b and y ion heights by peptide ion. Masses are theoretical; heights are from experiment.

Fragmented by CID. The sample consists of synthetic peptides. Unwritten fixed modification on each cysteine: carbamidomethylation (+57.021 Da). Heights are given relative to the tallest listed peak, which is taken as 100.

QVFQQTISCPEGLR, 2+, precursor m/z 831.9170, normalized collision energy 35
288.203 ... 1 [y2+], 345.224 ... 10 [y3+], 375.203 ... 6 [b3+], 474.267 ... 3 [y4+], 503.261 ... 5 [b4+], 571.320 ... 84 [y5+],
631.320 ... 7 [b5+], 644.819 ... 2 [y11++], 718.354 ... 22 [y12++], 731.350 ... 53 [y6+], 732.367 ... 19 [b6+], 818.383 ... 100 [y7+],
845.452 ... 10 [b7+], 931.467 ... 37 [y8+], 932.484 ... 21 [b8+], 1032.514 ... 52 [y9+], 1092.514 ... 12 [b9+], 1160.573 ... 28 [y10+],
1288.631 ... 14 [y11+], 1318.610 ... 4 [b11+], 1435.700 ... 18 [y12+], 1488.715 ... 6 [b13+]

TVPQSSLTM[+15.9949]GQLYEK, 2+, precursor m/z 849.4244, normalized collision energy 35
552.303 ... 1 [y4+], 737.383 ... 2 [y6+], 749.366 ... 100 [y13++], 985.466 ... 2 [y8+], 1272.614 ... 2 [y11+]

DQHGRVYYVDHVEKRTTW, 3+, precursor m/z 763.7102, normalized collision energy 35
306.145 ... 4 [y2+], 346.198 ... 2 [y5++], 347.175 ... 2 [b6++], 381.152 ... 2 [b3+], 428.707 ... 4 [b7++], 460.253 ... 6 [y7++],
510.238 ... 15 [b8++], 528.783 ... 98 [y8++], 559.773 ... 11 [b9++], 563.294 ... 15 [y4+], 586.296 ... 11 [y9++], 594.274 ... 4 [b5+],
617.286 ... 17 [b10++], 635.831 ... 7 [y10++], 685.815 ... 76 [b11++], 691.389 ... 61 [y5+], 693.343 ... 9 [b6+], 717.362 ... 7 [y11++],
735.350 ... 35 [b12++], 798.894 ... 4 [y12++], 799.871 ... 43 [b13++], 820.431 ... 100 [y6+], 848.428 ... 4 [y13++], 856.406 ... 9 [b7+],
863.918 ... 9 [b14++], 919.500 ... 50 [y7+], 941.969 ... 2 [b15++], 954.989 ... 11 [y15++], 992.493 ... 2 [b16++], 1019.469 ... 11 [b8+],
1023.519 ... 13 [y16++], 1056.558 ... 17 [y8+], 1118.538 ... 26 [b9+], 1171.585 ... 11 [y9+], 1233.565 ... 85 [b10+], 1370.624 ... 4 [b11+]

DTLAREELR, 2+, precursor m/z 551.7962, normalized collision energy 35
175.119 ... 5 [y1+], 217.082 ... 1 [b2+], 288.203 ... 56 [y2+], 417.246 ... 5 [y3+], 443.759 ... 3 [y7++], 494.283 ... 100 [y8++],
546.288 ... 3 [y4+], 557.304 ... 1 [b5+], 686.347 ... 7 [b6+], 815.389 ... 57 [b7+], 928.473 ... 9 [b8+]

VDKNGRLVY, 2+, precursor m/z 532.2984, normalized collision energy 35
182.081 ... 23 [y1+], 215.103 ... 6 [b2+], 257.635 ... 1 [b5++], 281.150 ... 4 [y2+], 335.685 ... 4 [b6++], 343.198 ... 3 [b3+],
361.203 ... 4 [y6++], 392.227 ... 8 [b7++], 394.234 ... 6 [y3+], 425.251 ... 90 [y7++], 441.761 ... 100 [b8++], 457.241 ... 17 [b4+],
482.764 ... 51 [y8++], 514.262 ... 35 [b5+], 550.335 ... 4 [y4+], 607.356 ... 28 [y5+], 670.363 ... 10 [b6+], 721.399 ... 59 [y6+],
783.447 ... 21 [b7+], 849.494 ... 10 [y7+], 882.516 ... 11 [b8+]

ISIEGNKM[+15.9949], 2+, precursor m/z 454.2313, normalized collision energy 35
166.053 ... 13 [y1+], 201.123 ... 46 [b2+], 294.148 ... 6 [y2+], 314.207 ... 5 [b3+], 354.173 ... 83 [y6++], 371.708 ... 3 [b7++],
397.689 ... 14 [y7++], 408.191 ... 8 [y3+], 443.250 ... 43 [b4+], 465.213 ... 86 [y4+], 594.255 ... 81 [y5+], 614.314 ... 3 [b6+],
707.339 ... 100 [y6+], 742.409 ... 22 [b7+], 794.371 ... 33 [y7+]

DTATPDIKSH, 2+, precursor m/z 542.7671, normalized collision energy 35
217.082 ... 5 [b2+], 243.109 ... 2 [y2+], 288.119 ... 6 [b3+], 300.161 ... 1 [y5++], 348.687 ... 14 [y6++], 371.204 ... 14 [y3+],
389.167 ... 25 [b4+], 399.211 ... 12 [y7++], 434.730 ... 9 [y8++], 484.288 ... 7 [y4+], 485.254 ... 12 [y9++], 599.315 ... 3 [y5+],
696.367 ... 100 [y6+], 714.330 ... 2 [b7+], 797.415 ... 13 [y7+], 842.425 ... 2 [b8+], 868.452 ... 6 [y8+], 929.457 ... 4 [b9+]

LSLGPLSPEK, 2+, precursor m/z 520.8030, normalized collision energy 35
201.123 ... 17 [b2+], 314.207 ... 2 [b3+], 335.692 ... 22 [y6++], 364.203 ... 1 [y7++], 371.229 ... 19 [b4+], 373.208 ... 23 [y3+],
420.745 ... 83 [y8++], 460.240 ... 24 [y4+], 464.261 ... 8 [y9++], 468.282 ... 1 [b5+], 573.324 ... 2 [y5+], 581.366 ... 8 [b6+],
668.398 ... 9 [b7+], 670.377 ... 76 [y6+], 727.398 ... 100 [y7+], 840.483 ... 66 [y8+], 894.493 ... 6 [b9+], 927.515 ... 17 [y9+]

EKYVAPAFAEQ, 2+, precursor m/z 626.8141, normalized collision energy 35
258.145 ... 7 [b2+], 276.119 ... 2 [y2+], 347.156 ... 7 [y3+], 421.208 ... 2 [b3+], 489.258 ... 2 [b9++], 494.225 ... 6 [y4+],
520.277 ... 17 [b4+], 553.779 ... 2 [b10++], 562.293 ... 1 [y10++], 565.262 ... 16 [y5+], 591.314 ... 33 [b5+], 662.314 ... 100 [y6+],
688.366 ... 2 [b6+], 733.352 ... 45 [y7+], 759.404 ... 3 [b7+], 832.420 ... 3 [y8+], 906.472 ... 11 [b8+], 977.509 ... 6 [b9+],
995.483 ... 10 [y9+], 1106.552 ... 12 [b10+]

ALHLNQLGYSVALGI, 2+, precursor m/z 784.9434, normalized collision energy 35
302.207 ... 8 [y3+], 322.187 ... 1 [b3+], 373.245 ... 9 [y4+], 435.271 ... 1 [b4+], 472.313 ... 4 [y5+], 549.314 ... 3 [b5+],
559.345 ... 12 [y6+], 598.825 ... 12 [b11++], 634.343 ... 100 [b12++], 677.373 ... 11 [b6+], 690.885 ... 91 [b13++], 692.883 ... 4 [y13++],
719.396 ... 48 [b14++], 722.408 ... 4 [y7+], 749.425 ... 2 [y14++], 790.457 ... 3 [b7+], 847.478 ... 5 [b8+], 892.514 ... 4 [y9+],
1010.542 ... 33 [b9+], 1020.572 ... 2 [y10+], 1097.574 ... 8 [b10+], 1134.615 ... 1 [y11+], 1196.642 ... 23 [b11+], 1267.679 ... 39 [b12+],
1380.763 ... 2 [b13+]

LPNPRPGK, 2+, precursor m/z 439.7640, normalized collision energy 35
211.144 ... 7 [b2+], 277.674 ... 2 [y5++], 289.674 ... 1 [b5++], 301.187 ... 6 [y3+], 325.187 ... 7 [b3+], 334.696 ... 19 [y6++],
383.222 ... 100 [y7++], 422.240 ... 21 [b4+], 457.288 ... 3 [y4+], 554.341 ... 24 [y5+], 578.341 ... 5 [b5+], 668.384 ... 24 [y6+],
765.437 ... 3 [y7+]

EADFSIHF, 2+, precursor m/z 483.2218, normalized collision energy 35
166.086 ... 8 [y1+], 201.087 ... 5 [b2+], 303.145 ... 17 [y2+], 316.114 ... 2 [b3+], 325.668 ... 1 [y5++], 383.182 ... 5 [y6++],
400.682 ... 7 [b7++], 416.229 ... 23 [y3+], 418.701 ... 7 [y7++], 463.182 ... 2 [b4+], 503.261 ... 100 [y4+], 650.330 ... 8 [y5+],
765.357 ... 12 [y6+], 800.357 ... 6 [b7+]

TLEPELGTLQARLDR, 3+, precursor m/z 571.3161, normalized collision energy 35
215.139 ... 10 [b2+], 344.182 ... 8 [b3+], 515.294 ... 8 [y9++], 636.357 ... 1 [y11++], 684.883 ... 100 [y12++], 740.383 ... 5 [b7+],
749.405 ... 41 [y13++]

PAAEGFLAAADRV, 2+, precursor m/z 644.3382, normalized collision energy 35
240.134 ... 17 [b3+], 274.187 ... 14 [y2+], 369.177 ... 31 [b4+], 389.214 ... 17 [y3+], 426.198 ... 8 [b5+], 431.743 ... 2 [y8++],
460.251 ... 37 [y4+], 531.289 ... 73 [y5+], 560.293 ... 4 [y11++], 573.267 ... 39 [b6+], 585.799 ... 76 [b12++], 595.812 ... 3 [y12++],
602.326 ... 100 [y6+], 686.351 ... 38 [b7+], 715.410 ... 84 [y7+], 757.388 ... 32 [b8+], 828.425 ... 31 [b9+], 862.478 ... 32 [y8+],
899.462 ... 8 [b10+], 919.500 ... 96 [y9+], 1014.489 ... 15 [b11+], 1048.542 ... 36 [y10+], 1119.579 ... 51 [y11+], 1190.616 ... 12 [y12+]